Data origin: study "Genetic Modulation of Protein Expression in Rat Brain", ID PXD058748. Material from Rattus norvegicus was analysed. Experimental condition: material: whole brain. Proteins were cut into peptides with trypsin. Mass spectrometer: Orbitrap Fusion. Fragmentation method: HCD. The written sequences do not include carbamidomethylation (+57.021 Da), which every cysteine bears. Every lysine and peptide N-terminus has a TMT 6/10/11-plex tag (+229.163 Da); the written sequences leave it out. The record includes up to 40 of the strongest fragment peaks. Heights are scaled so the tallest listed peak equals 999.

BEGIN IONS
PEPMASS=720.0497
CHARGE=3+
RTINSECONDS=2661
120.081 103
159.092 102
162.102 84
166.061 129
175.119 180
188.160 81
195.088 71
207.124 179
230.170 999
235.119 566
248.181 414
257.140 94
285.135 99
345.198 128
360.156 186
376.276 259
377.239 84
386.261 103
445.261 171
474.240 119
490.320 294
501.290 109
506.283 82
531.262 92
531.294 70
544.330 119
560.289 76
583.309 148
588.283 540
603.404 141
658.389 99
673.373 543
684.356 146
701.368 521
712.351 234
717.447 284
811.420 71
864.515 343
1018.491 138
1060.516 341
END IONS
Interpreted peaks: 376.28: y(1) +K, 490.32: y(2) +N, 603.40: y(3) +I, 717.45: y(4) +N, 864.52: y(5) +F, 501.29: y(6)^2 +H, 345.20: b(1) +D, 474.24: b(2) +E, 531.26: b(3) +G, 588.28: b(4) +G, 701.37: b(5) +L, 1060.52: b(8) +PFD, 712.35: b(11)-H2O^2, 560.29: a(4), 673.37: a(5), 207.12: int. PH-CO, 235.12: int. PH, 257.14: int. HF-CO, 285.14: int. HF, 360.16: int. PFD, 120.08: immonium F, 230.17: whole tag
Ranking:
1. DEGGLPFDPHFNINK: confident, 99%
Monoisotopic mass: 2157.1260 Da | Intensity explained: 73% | Backbone bonds with an ion: 12 of 14 | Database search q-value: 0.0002 | Precursor neutral mass: 2157.127 Da | Stretches of unproven order: P6-D8